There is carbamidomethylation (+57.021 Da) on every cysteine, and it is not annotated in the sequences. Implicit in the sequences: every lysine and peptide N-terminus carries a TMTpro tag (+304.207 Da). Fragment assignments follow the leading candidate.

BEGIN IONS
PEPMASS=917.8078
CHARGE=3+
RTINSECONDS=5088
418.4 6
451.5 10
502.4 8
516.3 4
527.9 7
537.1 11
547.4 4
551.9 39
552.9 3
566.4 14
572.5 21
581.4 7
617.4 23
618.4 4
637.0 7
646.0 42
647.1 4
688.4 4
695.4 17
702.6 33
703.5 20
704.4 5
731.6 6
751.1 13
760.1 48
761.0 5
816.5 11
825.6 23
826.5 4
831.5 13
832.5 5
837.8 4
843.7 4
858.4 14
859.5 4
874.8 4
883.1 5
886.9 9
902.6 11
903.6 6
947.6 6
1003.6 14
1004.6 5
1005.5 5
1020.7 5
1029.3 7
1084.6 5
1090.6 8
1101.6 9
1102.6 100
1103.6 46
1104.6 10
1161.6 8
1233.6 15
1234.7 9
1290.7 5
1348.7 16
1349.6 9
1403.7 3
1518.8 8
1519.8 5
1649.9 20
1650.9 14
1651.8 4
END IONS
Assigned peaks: 451.5 (y1), 566.4 (y2), 695.4 (y3), 858.4 (y4), 1005.5 (y5), 1102.6 (y6), 551.9 (y6^2), 1233.6 (y7), 617.4 (y7^2), 1348.7 (y8), 731.6 (y9^2), 418.4 (b1), 547.4 (b2), 831.5 (b6), 902.6 (b7), 1003.6 (b8), 1090.6 (b9), 1161.6 (b10), 581.4 (b10^2), 1290.7 (b11), 646.0 (b11^2), 1403.7 (b12), 702.6 (b12^2), 1518.8 (b13), 760.1 (b13^2), 1649.9 (b14), 825.6 (b14^2), 947.6 (b16^2), 572.5 (b10-H2O^2), 637.0 (b11-H2O^2), 751.1 (b13-H2O^2), 816.5 (b14-H2O^2), 832.5 (b6 M+1), 859.5 (y4 M+1), 903.6 (b7 M+1), 1004.6 (b8 M+1), 1103.6 (y6 M+1), 1234.7 (y7 M+1), 1349.6 (y8 M+1), 1519.8 (b13 M+1), 1650.9 (b14 M+1)
Possible sequences: {"IEGVGAATSAELDMPFYEDK": "99%"}
Chemical formula: C110[13C]14H193N23[15N]4O40S
Monoisotopic mass: 2750.3970 Da
Error: +1.7 ppm
Cleavages seen: 16 of 19

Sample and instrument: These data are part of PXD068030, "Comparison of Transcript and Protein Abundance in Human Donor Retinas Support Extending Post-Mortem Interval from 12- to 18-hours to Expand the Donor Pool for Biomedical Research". Sample source (organism): Homo sapiens. The sample: material: retina (macular punch inferior to fovea); mixed in multiplex: post-mortem interval 12 h and 18 h, 7 donors; fraction: high pH fraction 23% acetonitrile. The enzyme used for digestion was trypsin. Recorded with CID fragmentation (instrument: Orbitrap Eclipse). The fragment scans are low resolution (about ±0.5 m/z).